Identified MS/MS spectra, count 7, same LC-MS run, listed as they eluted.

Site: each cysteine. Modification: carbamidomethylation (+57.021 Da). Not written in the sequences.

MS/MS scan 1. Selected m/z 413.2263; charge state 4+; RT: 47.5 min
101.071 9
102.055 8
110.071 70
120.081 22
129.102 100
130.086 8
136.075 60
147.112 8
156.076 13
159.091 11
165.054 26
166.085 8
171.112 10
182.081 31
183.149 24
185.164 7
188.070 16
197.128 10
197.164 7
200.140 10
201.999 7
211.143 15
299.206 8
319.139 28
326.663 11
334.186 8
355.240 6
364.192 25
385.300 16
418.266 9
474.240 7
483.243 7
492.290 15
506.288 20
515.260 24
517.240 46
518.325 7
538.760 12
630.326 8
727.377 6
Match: AKVLGSQEALHPVHY picked at isotope +1 (99%)
Peaks accounted for:
110.071  imm(H)
136.075  imm(Y)
182.081  y1
319.139  y2
515.260  y4
538.760  y9-NH3²⁺
326.663  y5²⁺
200.140  b2
101.071  imm(Q)
102.055  imm(E)
334.186  internal HPV
299.206  b3
474.240  y8-H2O²⁺
483.243  y8²⁺

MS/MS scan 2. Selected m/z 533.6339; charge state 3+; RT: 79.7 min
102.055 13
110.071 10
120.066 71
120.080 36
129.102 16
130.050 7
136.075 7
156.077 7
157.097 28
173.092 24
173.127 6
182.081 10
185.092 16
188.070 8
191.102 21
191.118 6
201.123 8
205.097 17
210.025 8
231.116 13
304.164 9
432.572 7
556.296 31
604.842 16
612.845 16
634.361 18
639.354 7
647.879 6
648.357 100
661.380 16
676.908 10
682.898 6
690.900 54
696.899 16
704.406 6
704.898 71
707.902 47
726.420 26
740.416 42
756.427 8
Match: SPSLEARVRDIAIAT (99%)
Peaks accounted for:
648.357  b12²⁺
704.898  b13²⁺
120.066  y1
707.902  y13²⁺
740.416  b14²⁺
556.296  b10²⁺
157.097  a2
173.092  y2-H2O
191.102  y2
185.092  b2
102.055  y1-H2O
756.427  y14²⁺
201.123  internal SL
639.354  b12-H2O²⁺
173.127  internal SL-CO

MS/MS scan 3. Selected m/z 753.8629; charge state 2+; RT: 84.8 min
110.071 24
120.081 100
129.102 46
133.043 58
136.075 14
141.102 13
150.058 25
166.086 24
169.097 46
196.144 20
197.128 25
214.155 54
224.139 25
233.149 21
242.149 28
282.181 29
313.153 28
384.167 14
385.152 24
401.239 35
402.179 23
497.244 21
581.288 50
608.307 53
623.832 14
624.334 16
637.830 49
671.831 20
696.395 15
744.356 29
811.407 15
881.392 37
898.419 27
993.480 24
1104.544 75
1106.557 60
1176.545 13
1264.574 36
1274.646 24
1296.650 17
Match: QLCPERNPPTFF picked at isotope +1 (90%)
Peaks accounted for:
120.081  imm(F)
1104.544  y9
133.043  imm(C(cam))
214.155  a2
608.307  y5
881.392  b7-NH3
1264.574  y10
744.356  prec-H2O²⁺
313.153  y2
242.149  b2
898.419  b7
224.139  b2-H2O
166.086  y1
385.152  b3-NH3
402.179  b3
497.244  internal PERN
384.167  b3-H2O
1176.545  b10-NH3

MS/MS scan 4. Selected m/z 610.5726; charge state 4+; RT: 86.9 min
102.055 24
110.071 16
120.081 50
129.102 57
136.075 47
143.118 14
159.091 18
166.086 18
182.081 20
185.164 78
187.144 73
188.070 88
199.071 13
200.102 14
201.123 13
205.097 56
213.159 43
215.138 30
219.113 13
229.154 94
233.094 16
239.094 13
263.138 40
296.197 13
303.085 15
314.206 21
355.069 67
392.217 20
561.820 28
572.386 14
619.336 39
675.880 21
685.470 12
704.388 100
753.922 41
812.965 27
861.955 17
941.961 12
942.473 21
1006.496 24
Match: VITIECSEVGLDGENHIRVGKL picked at isotope +1 (99%)
Peaks accounted for:
704.388  y13²⁺
185.164  a2
213.159  b2
753.922  y14²⁺
619.336  y11²⁺
561.820  y10²⁺
102.055  imm(E)
1006.496  y18²⁺
314.206  b3
675.880  y12²⁺
861.955  y16²⁺
110.071  imm(H)
572.386  y5
296.197  b3-H2O
685.470  y6

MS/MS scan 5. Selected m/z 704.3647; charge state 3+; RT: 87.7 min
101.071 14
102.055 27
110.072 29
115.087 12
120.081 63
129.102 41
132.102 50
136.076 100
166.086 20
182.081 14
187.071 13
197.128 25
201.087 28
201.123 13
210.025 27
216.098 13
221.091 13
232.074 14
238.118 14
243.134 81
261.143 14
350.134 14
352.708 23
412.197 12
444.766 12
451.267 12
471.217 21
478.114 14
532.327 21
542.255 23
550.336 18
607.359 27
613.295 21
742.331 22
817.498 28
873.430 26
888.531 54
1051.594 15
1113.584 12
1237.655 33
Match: VIHTVGPIAYGEPSASQAAEL picked at isotope +1 (99%)
Peaks accounted for:
136.076  imm(Y)
243.134  y2-H2O
888.531  b9
132.102  y1
1237.655  b12
110.072  imm(H)
201.087  internal AE
817.498  b8
102.055  imm(E)
607.359  b6
873.430  y9
352.708  b7²⁺
542.255  internal PSASQA
471.217  internal PSASQ
532.327  b5-H2O
550.336  b5
1051.594  b10
350.134  internal YGE
261.143  y2
101.071  imm(Q)
187.071  internal GE
201.123  internal TV
221.091  internal YG
216.098  internal SQ
444.766  b9²⁺
451.267  b4

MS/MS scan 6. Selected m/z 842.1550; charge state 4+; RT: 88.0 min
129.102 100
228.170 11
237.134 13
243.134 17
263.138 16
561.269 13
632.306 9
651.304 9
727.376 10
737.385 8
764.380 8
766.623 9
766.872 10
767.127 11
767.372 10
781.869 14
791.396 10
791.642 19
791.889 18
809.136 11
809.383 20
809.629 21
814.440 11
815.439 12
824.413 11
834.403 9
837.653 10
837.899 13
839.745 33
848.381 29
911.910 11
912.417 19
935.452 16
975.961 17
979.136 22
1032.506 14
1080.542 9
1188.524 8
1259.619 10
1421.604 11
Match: SDVKMATDPENIIKEMPVCRQTGNTCKEL picked at isotope +1 (90%)
Peaks accounted for:
839.745  y21³⁺
848.381  b8
979.136  y25³⁺
912.417  y15²⁺ M+1
975.961  y16²⁺
243.134  y2-H2O
935.452  y24³⁺
1032.506  y17²⁺
781.869  y13²⁺
837.899  prec-NH3⁴⁺ M+1
561.269  b5
767.127  y26⁴⁺ M+2
911.910  y15²⁺
767.372  y26⁴⁺ M+3
837.653  prec-NH3⁴⁺
766.872  y26⁴⁺ M+1
1080.542  y18-NH3²⁺
651.304  b12²⁺
632.306  b6
766.623  y26⁴⁺
764.380  y19³⁺
1188.524  b11

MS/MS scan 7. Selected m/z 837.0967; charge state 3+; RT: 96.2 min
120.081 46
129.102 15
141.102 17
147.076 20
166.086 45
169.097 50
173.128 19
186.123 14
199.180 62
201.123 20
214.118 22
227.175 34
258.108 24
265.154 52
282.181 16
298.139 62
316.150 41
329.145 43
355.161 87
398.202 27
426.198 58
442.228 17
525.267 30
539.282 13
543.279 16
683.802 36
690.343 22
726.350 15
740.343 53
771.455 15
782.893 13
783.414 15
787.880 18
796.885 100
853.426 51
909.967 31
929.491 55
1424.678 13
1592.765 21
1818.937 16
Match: LLPDGREEGAGGSAGGPALLPAEGAVF picked at isotope +1 (90%)
Peaks accounted for:
796.885  b18²⁺
355.161  internal PAEG
199.180  a2
298.139  internal PAE
426.198  internal PAEGA
265.154  y2
853.426  b19²⁺
120.081  imm(F)
166.086  y1
329.145  internal AEGA
227.175  b2
909.967  b20²⁺
525.267  internal PAEGAV
258.108  internal EGA
690.343  y7
1592.765  b18
787.880  b18-H2O²⁺
1818.937  b20
282.181  internal PAL
1424.678  b16

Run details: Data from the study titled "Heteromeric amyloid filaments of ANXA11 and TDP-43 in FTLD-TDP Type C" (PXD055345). The sample is from Homo sapiens. Conditions of this sample: material: prefrontal cortex, sarkosyl-insoluble filament extract; clinical group: FTLD-TDP type C; extract: sarkosyl-insoluble, chymotrypsin digest; fraction: 4. The sample was digested using chymotrypsin. The spectra come from Q Exactive Plus, and fragmentation was by HCD.